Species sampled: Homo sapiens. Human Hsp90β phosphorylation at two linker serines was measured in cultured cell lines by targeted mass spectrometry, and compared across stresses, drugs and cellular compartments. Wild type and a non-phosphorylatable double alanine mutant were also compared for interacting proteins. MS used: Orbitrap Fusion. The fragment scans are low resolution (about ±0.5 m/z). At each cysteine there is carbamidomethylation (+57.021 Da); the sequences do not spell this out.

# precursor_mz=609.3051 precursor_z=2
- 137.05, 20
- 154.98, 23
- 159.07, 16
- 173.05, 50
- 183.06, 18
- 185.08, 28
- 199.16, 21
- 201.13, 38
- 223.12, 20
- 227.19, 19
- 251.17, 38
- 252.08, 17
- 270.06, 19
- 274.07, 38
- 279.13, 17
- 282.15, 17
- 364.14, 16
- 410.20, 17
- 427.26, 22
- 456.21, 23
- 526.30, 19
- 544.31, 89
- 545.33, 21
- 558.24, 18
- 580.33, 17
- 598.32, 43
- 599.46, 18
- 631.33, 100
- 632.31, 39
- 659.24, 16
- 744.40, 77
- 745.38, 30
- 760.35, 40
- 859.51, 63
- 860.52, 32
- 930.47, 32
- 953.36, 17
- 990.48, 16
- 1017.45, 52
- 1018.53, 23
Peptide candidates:
- EASADLSPYVR[Label:13C(6)15N(4)] | 99%
Modifications: a heavy SILAC label on R11
Elemental formula: C46[13C]6H82N10[15N]4O19
Error: -0.6 ppm
Intensity explained: 61%
Cleavages seen: 7 of 10
Organism: Homo sapiens
What each peak is: 173.05 [a2] | 183.06 [b2-H2O] | 185.08 [y1] | 201.13 [b2] | 270.06 [b3-H2O] | 456.21 [b5-H2O] | 526.30 [y4-H2O] | 544.31 [y4] | 545.33 [y4 13C] | 631.33 [y5] | 632.31 [y5 13C] | 744.40 [y6] | 745.38 [y6 13C] | 859.51 [y7] | 860.52 [y7 13C] | 930.47 [y8] | 1017.45 [y9] | 1018.53 [y9 13C]